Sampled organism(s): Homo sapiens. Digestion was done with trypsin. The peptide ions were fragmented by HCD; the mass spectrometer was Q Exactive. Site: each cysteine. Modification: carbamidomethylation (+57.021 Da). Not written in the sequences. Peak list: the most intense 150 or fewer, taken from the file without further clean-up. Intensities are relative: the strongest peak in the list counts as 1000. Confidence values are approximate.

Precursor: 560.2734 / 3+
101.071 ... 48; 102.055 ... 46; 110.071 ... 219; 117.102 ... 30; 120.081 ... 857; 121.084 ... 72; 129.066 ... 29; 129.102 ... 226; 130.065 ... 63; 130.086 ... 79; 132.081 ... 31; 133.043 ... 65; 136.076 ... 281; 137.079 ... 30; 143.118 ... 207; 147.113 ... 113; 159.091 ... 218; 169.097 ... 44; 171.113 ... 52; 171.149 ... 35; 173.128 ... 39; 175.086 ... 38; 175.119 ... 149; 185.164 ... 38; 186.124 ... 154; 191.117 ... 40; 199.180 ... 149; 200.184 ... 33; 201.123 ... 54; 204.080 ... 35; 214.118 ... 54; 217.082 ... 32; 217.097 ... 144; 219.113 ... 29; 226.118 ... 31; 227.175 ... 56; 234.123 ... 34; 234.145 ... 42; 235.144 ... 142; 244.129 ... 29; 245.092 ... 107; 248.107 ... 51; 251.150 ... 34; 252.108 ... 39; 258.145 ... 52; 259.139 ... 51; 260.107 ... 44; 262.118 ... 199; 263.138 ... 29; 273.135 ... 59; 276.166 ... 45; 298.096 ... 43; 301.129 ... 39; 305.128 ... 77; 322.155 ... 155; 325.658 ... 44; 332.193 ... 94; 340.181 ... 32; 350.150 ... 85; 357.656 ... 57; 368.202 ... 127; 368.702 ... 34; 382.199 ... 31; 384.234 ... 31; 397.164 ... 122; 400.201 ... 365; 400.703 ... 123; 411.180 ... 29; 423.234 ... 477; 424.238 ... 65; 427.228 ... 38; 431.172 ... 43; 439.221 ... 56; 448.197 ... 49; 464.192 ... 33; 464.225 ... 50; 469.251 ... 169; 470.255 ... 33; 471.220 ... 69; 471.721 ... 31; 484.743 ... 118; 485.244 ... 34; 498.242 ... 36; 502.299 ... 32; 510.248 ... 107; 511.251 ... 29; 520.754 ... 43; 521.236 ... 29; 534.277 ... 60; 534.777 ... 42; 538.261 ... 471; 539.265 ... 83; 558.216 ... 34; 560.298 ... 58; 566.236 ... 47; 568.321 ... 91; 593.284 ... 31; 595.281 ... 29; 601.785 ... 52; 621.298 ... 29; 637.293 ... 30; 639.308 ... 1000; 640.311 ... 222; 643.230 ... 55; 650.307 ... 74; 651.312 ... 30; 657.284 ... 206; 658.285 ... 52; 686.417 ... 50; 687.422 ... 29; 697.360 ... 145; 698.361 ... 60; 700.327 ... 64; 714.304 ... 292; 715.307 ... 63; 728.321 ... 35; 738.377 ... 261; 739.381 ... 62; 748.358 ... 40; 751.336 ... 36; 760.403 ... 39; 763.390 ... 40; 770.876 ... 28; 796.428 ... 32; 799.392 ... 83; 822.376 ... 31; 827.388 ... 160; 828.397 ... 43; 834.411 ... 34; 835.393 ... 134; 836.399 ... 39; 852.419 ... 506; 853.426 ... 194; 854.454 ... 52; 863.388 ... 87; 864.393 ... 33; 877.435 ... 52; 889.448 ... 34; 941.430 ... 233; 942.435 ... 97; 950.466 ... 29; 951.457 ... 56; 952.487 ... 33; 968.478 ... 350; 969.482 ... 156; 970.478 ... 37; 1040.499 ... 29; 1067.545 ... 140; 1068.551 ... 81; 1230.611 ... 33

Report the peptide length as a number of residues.
The peptide has 14 residues.

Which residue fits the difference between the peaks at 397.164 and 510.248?
The peaks are 113.084 apart, matching leucine or isoleucine (L/I) with residue mass 113.084.

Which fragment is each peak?
175.119: y1, 276.166: y2, 423.234: y3, 538.261: y4, 639.308: y5, 738.377: y6, 852.419: y7, 260.107: b2, 397.164: b3, 510.248: b4, 657.284: b5, 714.304: b6, 357.656: b6^2, 827.388: b7, 941.430: b8, 471.220: b8^2, 1040.499: b9, 520.754: b9^2, 259.139: y2-NH3, 521.236: y4-NH3, 621.298: y5-H2O, 834.411: y7-H2O, 835.393: y7-NH3, 593.284: b5-CH4SO, 650.307: b6-CH4SO, 763.390: b7-CH4SO, 877.435: b8-CH4SO, 799.392: a7, 143.118: int GI-CO, 171.113: int GI, 173.128: int VT-CO, 186.124: int NV-CO, 201.123: int VT, 214.118: int NV, 217.082: int TD, 251.150: int HL, 298.096: int CH, 411.180: int CHL, 558.216: int CHLM[Oxidation], 110.071: H immonium, 120.081: F immonium, 133.043: C(cam) immonium, 121.084: F immonium iso1, 424.238: y3 iso1, 471.721: b8^2 iso1, 511.251: b4 iso1, 539.265: y4 iso1, 640.311: y5 iso1, 651.312: b6-CH4SO iso1, 658.285: b5 iso1, 715.307: b6 iso1, 739.381: y6 iso1, 828.397: b7 iso1, 836.399: y7-NH3 iso1, 853.426: y7 iso1, 942.435: b8 iso1

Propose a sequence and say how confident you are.
VCHLM[Oxidation]GINVTDFTR, 0.99

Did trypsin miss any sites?
No missed sites.